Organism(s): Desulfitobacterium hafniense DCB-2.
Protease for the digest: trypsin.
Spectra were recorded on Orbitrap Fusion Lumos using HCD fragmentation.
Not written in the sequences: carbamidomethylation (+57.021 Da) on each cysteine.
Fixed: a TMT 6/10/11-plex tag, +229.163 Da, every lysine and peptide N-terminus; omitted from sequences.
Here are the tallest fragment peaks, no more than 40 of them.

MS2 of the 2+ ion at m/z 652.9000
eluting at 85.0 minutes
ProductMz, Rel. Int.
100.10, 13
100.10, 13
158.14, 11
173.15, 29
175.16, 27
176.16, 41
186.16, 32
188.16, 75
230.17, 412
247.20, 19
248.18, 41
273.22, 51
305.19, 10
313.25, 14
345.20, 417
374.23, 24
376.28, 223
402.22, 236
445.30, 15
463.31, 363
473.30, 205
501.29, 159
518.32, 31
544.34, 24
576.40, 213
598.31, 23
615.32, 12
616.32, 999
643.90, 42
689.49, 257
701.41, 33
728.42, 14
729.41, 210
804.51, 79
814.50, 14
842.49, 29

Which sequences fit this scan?
DGVDILSK
Confidence: secure
Also possible: none

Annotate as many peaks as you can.
376.28	y1
463.31	y2
576.40	y3
689.49	y4
804.51	y5
345.20	b1
402.22	b2
501.29	b3
616.32	b4
729.41	b5
842.49	b6
445.30	y2-H2O
598.31	b4-H2O
374.23	a2
473.30	a3
701.41	a5
814.50	a6
643.90	p-H2O++
230.17	whole tag